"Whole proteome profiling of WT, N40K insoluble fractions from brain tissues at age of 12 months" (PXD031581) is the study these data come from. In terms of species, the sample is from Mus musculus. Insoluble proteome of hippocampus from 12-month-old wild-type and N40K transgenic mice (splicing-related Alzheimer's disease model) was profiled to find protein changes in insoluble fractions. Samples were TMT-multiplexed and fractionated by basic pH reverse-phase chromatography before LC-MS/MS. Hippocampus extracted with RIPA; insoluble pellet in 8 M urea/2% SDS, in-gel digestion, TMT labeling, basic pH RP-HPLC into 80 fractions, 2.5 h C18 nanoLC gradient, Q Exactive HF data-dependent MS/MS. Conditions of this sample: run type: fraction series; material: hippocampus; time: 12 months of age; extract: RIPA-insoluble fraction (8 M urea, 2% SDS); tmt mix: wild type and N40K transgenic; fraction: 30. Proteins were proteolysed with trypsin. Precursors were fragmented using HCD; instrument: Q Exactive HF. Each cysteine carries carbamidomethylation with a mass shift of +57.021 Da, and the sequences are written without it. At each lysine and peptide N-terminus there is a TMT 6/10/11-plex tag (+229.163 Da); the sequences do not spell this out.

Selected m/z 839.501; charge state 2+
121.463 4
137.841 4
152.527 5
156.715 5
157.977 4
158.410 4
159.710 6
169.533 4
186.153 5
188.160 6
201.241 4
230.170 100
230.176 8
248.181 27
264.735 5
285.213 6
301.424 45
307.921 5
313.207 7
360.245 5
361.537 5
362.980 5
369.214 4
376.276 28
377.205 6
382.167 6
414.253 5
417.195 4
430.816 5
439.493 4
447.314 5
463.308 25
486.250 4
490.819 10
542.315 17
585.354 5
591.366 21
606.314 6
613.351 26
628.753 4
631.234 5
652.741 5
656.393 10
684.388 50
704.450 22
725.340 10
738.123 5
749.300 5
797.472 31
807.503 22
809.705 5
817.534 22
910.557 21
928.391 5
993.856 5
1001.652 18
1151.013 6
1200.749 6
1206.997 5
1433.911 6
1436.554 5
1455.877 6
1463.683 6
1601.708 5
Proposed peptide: M[Oxidation]TQAAILIQSK
Assignment confidence: very strong
Alternative assignments: -
PTMs: oxidation on M1
Formula: C68[13C]8H134N16[15N]2O21S
Calculated mass: 1676.9901 Da
Bond coverage: 9 of 10
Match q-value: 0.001
Neutral mass: 1676.987 Da
Stretches of unproven order: A5-I6
Ion assignments:
230.170 tag ion
684.388 b5-CH4SO+
797.472 b6-CH4SO+
376.276 y1+
613.351 b4-CH4SO+
463.308 y2+
807.503 parent-CH4SO++
817.534 y5+
704.450 y4+
591.366 y3+
910.557 b7-CH4SO+
1001.652 y7+
542.315 b3-CH4SO+
1200.749 y9+
377.205 b1+
606.314 b3+
414.253 b2-CH4SO+